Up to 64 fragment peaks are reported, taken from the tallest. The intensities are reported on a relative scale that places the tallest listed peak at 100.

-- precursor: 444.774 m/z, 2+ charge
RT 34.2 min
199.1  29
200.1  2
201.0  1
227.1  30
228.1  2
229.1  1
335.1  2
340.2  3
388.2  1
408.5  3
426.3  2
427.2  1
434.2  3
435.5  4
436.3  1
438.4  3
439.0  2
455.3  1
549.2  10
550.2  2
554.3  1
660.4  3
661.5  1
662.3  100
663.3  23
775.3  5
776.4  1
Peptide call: ILLDVSTK
Estimated confidence: 99%
PTMs: none | Formula: C40H73N9O13 | Explained intensity: 89% | Backbone bonds with an ion: 5 of 7 | Precursor neutral mass: 887.533 Da | Peptide ends: one end was not made by the enzyme | Residues whose order the peaks leave open: S6-K8
Interpreted peaks: a2+ = 199.1, b2+ = 227.1, y3+ = 335.1, b3+ = 340.2, y4+ = 434.2, b4+ = 455.3, y5+ = 549.2, y5+ iso1 = 550.2, b5+ = 554.3, y6+ = 662.3, y6+ iso1 = 663.3, y7+ = 775.3, y7+ iso1 = 776.4

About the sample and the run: The sample: run type: standard; material: synthetic tryptic peptide pool. Instrument: Orbitrap Fusion ETD (fragmentation by CID). The fragment scans are low resolution (about ±0.5 m/z). Sample: chemically synthesised peptides.